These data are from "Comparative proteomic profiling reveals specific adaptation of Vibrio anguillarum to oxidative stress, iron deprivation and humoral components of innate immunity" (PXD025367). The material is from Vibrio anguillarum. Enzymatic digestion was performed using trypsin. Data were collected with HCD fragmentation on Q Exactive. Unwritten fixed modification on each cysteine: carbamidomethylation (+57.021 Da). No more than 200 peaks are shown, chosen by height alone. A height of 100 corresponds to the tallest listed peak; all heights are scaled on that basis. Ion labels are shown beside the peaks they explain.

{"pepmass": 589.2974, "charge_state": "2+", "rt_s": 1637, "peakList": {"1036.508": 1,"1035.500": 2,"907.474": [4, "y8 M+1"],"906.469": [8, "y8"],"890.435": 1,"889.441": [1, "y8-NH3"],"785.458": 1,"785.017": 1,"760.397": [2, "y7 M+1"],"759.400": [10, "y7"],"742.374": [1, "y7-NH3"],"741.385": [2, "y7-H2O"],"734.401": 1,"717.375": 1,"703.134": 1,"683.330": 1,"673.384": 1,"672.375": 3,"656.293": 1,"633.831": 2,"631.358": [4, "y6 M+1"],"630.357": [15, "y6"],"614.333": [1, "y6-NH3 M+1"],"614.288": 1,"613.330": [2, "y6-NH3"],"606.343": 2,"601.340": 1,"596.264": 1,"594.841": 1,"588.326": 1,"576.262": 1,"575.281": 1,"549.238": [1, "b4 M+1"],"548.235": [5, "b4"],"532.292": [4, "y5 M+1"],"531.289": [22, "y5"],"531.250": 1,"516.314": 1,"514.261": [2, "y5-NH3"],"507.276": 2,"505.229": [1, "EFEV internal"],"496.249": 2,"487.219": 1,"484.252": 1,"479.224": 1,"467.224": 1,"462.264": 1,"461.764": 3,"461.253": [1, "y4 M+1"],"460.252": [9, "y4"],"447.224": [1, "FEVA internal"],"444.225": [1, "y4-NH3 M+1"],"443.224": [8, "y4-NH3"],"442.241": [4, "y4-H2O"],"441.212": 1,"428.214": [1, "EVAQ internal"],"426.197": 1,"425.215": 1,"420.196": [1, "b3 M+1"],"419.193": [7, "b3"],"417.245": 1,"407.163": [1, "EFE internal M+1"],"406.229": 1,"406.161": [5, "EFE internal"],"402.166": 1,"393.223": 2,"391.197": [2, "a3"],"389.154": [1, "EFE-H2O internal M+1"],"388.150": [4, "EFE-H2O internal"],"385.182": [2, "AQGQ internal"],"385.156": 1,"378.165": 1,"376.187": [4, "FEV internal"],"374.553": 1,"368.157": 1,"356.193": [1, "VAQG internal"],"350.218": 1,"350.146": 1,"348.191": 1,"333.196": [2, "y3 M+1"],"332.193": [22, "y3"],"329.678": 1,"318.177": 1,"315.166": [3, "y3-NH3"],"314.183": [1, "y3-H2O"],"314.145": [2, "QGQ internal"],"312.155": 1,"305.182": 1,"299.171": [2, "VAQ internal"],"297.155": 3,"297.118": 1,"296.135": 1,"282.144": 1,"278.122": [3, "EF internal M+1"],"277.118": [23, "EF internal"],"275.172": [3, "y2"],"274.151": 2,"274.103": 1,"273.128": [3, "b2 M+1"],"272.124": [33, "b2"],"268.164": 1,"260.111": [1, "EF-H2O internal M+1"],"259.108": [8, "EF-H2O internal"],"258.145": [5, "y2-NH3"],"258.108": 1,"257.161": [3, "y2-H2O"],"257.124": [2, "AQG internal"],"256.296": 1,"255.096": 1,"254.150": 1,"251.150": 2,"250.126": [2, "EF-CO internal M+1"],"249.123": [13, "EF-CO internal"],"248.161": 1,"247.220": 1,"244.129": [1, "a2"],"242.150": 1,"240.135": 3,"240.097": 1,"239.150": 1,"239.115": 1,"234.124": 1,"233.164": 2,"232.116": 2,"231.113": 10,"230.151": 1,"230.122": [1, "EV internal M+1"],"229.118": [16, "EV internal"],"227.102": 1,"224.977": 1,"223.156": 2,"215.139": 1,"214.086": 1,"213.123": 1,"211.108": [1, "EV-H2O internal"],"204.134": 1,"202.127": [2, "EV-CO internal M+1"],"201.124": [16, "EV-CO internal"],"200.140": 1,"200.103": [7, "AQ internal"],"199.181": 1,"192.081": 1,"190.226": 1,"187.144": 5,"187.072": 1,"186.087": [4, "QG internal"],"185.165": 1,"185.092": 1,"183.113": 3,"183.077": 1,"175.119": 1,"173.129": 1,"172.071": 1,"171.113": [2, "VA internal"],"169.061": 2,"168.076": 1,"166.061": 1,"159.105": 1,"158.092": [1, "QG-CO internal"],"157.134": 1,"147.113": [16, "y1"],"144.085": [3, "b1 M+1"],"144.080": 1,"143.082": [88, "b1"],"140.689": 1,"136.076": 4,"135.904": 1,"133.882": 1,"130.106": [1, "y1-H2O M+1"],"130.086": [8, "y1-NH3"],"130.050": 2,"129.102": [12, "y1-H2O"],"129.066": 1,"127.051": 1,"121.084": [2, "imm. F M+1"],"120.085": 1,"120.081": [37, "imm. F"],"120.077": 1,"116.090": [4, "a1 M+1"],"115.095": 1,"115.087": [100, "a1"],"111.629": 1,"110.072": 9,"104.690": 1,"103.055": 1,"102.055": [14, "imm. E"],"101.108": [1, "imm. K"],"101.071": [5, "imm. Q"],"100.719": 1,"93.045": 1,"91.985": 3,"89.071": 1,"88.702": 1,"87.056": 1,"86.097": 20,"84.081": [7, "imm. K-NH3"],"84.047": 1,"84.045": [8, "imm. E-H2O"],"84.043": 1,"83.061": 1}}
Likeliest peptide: [+43.0058]-VEFEVAQGQK, 90%
PTMs: carbamylation on the N-terminus; Calculated mass: 1176.5775 Da; Mass error: +2.3 ppm; Matched intensity: 81%; Protein match: Cold-shock protein (DYL72_21195, A0A191W917); Position in protein: 50-59; Observed mass: 1176.580 Da; Order taken from the database: none